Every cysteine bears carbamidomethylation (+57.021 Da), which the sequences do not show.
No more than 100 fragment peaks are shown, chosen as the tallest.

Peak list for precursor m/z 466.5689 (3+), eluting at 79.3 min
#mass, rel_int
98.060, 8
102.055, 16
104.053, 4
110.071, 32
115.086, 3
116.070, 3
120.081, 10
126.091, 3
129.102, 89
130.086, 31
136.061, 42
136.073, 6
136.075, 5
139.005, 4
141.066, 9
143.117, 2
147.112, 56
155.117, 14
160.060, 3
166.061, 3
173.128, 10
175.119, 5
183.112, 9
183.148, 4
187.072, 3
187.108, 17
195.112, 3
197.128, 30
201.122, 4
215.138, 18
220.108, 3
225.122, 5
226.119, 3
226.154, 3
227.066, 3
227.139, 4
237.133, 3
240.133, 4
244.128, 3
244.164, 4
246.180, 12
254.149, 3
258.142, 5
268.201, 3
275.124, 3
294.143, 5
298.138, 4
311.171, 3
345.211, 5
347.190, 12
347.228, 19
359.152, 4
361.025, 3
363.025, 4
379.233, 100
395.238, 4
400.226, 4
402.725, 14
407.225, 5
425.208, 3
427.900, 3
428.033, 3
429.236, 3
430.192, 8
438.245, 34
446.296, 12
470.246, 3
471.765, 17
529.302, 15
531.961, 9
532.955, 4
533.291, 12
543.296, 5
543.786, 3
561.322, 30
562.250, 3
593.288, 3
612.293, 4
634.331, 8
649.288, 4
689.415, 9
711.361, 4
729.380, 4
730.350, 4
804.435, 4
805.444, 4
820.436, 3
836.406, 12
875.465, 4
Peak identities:
147.112 y(1) +K
246.180 y(2) +V
347.228 y(3) +T
446.296 y(4) +V
561.322 y(5) +D
689.415 y(6) +K
345.211 y(6)++
804.435 y(7) +D
402.725 y(7)++
438.245 y(8)++ +A
129.102 y(1)-H2O
130.086 y(1)-NH3
429.236 y(8)-H2O++
225.122 b(2)-H2O
102.055 a(1)
215.138 a(2)
359.152 int. DKD
430.192 int. ADKD
Putative IDs:
1. ELS(ph)LADKDVTVK	99%
Modifications: phosphorylation on S3; Molecular formula: C57H101N14O24P; Calculated mass: 1396.6851 Da; Precursor error: -0.1 ppm; Share of listed intensity explained: 40%; Cleavages seen: 8 of 11; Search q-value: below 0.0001; Protein: AHNAK nucleoprotein 2 (AHNAK2, A0A5F7ZVU6); Location: 1206-1217; Taxon: Macaca mulatta; Measured neutral mass: 1396.685 Da; Order taken from the database: E1-L4

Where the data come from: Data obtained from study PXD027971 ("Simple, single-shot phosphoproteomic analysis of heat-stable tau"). The study covers Macaca mulatta and Rattus norvegicus. Sample details: material: dorsolateral prefrontal cortex; time: 28.6 years of age; age group: aged; extract: heat-stable fraction, TiO2 phosphopeptide enrichment. Cleavage enzyme: trypsin. The experiment used Q Exactive as its mass spectrometer.